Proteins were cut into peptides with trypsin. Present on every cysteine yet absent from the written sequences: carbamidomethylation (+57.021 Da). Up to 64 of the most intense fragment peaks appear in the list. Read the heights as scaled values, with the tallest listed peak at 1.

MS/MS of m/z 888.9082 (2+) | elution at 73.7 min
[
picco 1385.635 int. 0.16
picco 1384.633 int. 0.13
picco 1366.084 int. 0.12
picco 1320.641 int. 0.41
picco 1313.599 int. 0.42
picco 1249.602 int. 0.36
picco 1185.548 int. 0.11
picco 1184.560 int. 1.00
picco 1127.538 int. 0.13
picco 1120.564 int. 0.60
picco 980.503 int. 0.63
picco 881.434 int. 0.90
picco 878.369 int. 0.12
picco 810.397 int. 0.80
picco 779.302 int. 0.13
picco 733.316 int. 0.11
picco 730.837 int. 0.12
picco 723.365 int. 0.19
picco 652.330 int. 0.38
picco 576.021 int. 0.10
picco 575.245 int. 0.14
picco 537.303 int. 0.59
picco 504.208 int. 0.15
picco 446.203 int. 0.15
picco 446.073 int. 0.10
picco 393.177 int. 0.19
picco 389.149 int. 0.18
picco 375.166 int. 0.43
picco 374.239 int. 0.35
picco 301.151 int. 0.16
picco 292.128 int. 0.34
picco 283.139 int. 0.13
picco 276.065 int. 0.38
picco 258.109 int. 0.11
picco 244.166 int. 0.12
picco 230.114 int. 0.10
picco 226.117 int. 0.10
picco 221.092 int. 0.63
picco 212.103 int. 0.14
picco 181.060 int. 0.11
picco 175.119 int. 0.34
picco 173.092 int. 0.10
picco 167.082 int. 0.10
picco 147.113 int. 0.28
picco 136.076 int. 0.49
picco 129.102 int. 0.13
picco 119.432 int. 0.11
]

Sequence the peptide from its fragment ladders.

The precursor ion (m/z 888.9082, charge 2+) has a neutral mass of 1775.802 Da.

The y ladder begins at 19.018 (water plus a proton) and is read from the C-terminus:
y1 147.113: +128.095 = K
y3 374.239: +227.126 = a mass that would fit A + R, or L/I + N, or Q + V
y4 537.303: +163.064 = Y
y5 652.330: +115.027 = D
y6 723.365: +71.035 = A
y7 810.397: +87.032 = S
y8 881.434: +71.037 = A
y9 980.503: +99.069 = V
y10 1127.538: +147.035 = M(+15.99)
y11 1184.560: +57.022 = G
y12 1313.599: +129.039 = E
y13 1384.633: +71.034 = A
Remaining mass between the last y ion and MH+: 392.18 = a gap, not read here

The b ladder begins at 1.007 (a proton) and is read from the N-terminus:
b2 221.092: +220.085 = a mass that would fit G + Y
b3 292.128: +71.036 = A
b4 393.177: +101.049 = T

Result: <gap 220.085>ATAEGM(ox)VASADY<gap 227.126>K, incomplete where a mass is shown.

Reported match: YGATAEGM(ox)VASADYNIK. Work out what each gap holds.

YG accounts for the 220.085 gap (calc. 220.085).
NI accounts for the 227.126 gap (calc. 227.127).
Its calculated mass is 1775.804 Da, and the precursor gives 1775.802.

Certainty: very strong, 99%
Identified fragments:
147.113	y1
374.239	y3
537.303	y4
652.330	y5
723.365	y6
810.397	y7
881.434	y8
980.503	y9
1127.538	y10
1184.560	y11
1313.599	y12
1384.633	y13
221.092	b2
292.128	b3
393.177	b4
129.102	y1-H2O
1120.564	y11-CH4SO
1249.602	y12-CH4SO
1320.641	y13-CH4SO
375.166	b4-H2O
446.203	b5-H2O
575.245	b6-H2O
733.316	b8-CH4SO
779.302	b8-H2O
878.369	b9-H2O
173.092	int(AT)
212.103	int(GAT-H2O)
230.114	int(GAT)
258.109	int(AEG)
301.151	int(GATA)
136.076	immonium Y
1385.635	y13 M+1